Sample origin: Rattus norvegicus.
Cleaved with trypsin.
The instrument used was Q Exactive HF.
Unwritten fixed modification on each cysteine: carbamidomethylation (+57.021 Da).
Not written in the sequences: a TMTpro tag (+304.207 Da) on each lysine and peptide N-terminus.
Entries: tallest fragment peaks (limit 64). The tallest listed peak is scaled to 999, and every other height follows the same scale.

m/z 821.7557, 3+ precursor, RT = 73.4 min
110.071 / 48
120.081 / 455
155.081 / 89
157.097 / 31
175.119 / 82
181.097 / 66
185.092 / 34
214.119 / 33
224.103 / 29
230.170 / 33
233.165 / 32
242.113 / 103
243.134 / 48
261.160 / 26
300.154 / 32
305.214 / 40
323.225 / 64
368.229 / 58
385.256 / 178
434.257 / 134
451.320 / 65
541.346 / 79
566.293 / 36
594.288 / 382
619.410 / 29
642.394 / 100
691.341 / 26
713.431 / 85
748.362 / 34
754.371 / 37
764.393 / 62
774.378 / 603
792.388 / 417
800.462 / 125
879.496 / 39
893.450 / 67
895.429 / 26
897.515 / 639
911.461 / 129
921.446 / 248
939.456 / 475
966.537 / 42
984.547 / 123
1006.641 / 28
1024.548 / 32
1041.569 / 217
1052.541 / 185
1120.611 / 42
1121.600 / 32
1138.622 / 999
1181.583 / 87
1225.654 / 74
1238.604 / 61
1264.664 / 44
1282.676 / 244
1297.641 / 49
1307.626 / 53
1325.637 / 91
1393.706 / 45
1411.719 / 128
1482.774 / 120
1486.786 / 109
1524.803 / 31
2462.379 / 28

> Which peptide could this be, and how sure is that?
ECPTFLEGSPGSPSATGVPLR [high]

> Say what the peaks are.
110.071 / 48 n/a
120.081 / 455 imm(F)
155.081 / 89 int. PG
157.097 / 31 int. GV
175.119 / 82 y_1
181.097 / 66 n/a
185.092 / 34 int. SP
214.119 / 33 n/a
224.103 / 29 int. GSP-H2O
230.170 / 33 n/a
233.165 / 32 int. FL-CO
242.113 / 103 int. GSP
243.134 / 48 int. LE
261.160 / 26 int. FL
300.154 / 32 int. LEG
305.214 / 40 cleaved tag
323.225 / 64 n/a
368.229 / 58 y_3-NH3
385.256 / 178 y_3
434.257 / 134 b_1
451.320 / 65 n/a
541.346 / 79 y_5
566.293 / 36 a_2
594.288 / 382 b_2
619.410 / 29 n/a
642.394 / 100 y_6
691.341 / 26 b_3
713.431 / 85 y_7
748.362 / 34 n/a
754.371 / 37 n/a
764.393 / 62 a_4
774.378 / 603 b_4-H2O
792.388 / 417 b_4
800.462 / 125 y_8
879.496 / 39 n/a
893.450 / 67 n/a
895.429 / 26 n/a
897.515 / 639 y_9
911.461 / 129 a_5
921.446 / 248 b_5-H2O
939.456 / 475 b_5
966.537 / 42 y_10-H2O
984.547 / 123 y_10
1006.641 / 28 n/a
1024.548 / 32 y_11-NH3
1041.569 / 217 y_11
1052.541 / 185 b_6
1120.611 / 42 y_12-H2O
1121.600 / 32 y_12-NH3
1138.622 / 999 y_12
1181.583 / 87 b_7
1225.654 / 74 y_13
1238.604 / 61 b_8
1264.664 / 44 y_14-H2O
1282.676 / 244 y_14
1297.641 / 49 a_9
1307.626 / 53 b_9-H2O
1325.637 / 91 b_9
1393.706 / 45 y_15-H2O
1411.719 / 128 y_15
1482.774 / 120 n/a
1486.786 / 109 n/a
1524.803 / 31 y_16
2462.379 / 28 n/a

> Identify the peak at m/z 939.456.
m/z 939.456 is b_5: the first 5 residues (ECPTF), charge 1+.

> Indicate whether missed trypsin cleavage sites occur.
No, none.

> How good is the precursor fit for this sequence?
A theoretical m/z of 821.7551 puts the error at +0.7 ppm.

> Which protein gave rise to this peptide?
Apoptosis-associated tyrosine kinase (Aatk, A0ABK0M0C0), residues 1258 to 1278.